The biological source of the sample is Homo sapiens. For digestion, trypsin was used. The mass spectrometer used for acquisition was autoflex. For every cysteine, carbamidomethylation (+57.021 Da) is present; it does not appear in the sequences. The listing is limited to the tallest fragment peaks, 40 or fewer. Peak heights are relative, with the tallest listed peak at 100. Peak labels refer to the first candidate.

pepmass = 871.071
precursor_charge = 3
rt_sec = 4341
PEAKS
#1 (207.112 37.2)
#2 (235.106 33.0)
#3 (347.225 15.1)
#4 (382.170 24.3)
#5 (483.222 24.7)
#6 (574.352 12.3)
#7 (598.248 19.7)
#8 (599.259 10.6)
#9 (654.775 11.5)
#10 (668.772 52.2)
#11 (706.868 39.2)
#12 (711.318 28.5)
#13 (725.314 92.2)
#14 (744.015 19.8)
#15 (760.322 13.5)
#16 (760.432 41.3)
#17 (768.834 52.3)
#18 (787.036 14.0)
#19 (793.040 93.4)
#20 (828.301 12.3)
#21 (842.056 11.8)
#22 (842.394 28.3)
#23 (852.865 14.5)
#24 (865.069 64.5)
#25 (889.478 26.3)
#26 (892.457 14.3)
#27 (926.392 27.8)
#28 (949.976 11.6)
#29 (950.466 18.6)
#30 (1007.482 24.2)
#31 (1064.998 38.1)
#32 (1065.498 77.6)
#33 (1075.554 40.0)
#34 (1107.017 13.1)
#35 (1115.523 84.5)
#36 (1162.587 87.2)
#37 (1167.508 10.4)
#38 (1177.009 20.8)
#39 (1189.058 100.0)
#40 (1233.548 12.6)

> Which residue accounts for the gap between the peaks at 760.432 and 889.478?
It works out to 129.046, which fits glutamate (E) (residue mass 129.043).

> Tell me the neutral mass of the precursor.
A neutral mass of 2610.191 Da follows from (m/z − 1.00728) × 3.

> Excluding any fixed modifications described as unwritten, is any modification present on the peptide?
No, nothing to report.

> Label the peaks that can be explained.
1189.058 -> y19++, 793.040 -> y19+++, 725.314 -> b12++, 1162.587 -> y9+, 1115.523 -> y18++, 1065.498 -> y17++ iso1, 865.069 -> precursor-H2O+++, 768.834 -> b13++, 668.772 -> b11++, 760.432 -> y6+, 1075.554 -> y8+, 706.868 -> y11++, 1064.998 -> y17++, 207.112 -> a2+, 235.106 -> b2+, 842.394 -> y20+++ iso1, 926.392 -> b15++, 889.478 -> y7+, 483.222 -> b4+, 382.170 -> b3+, 1007.482 -> y16++, 744.015 -> y18+++, 598.248 -> b5+, 347.225 -> y3+, 852.865 -> b14-H2O++, 892.457 -> y14++, 760.322 -> b13-NH3++, 1107.017 -> y18-NH3++, 574.352 -> y5+, 828.301 -> b7+, 842.056 -> y20+++, 949.976 -> y15++, 1167.508 -> b19-H2O++

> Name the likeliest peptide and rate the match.
SFFTDDDKQDHLSWEWNLSIK - near certain, 99%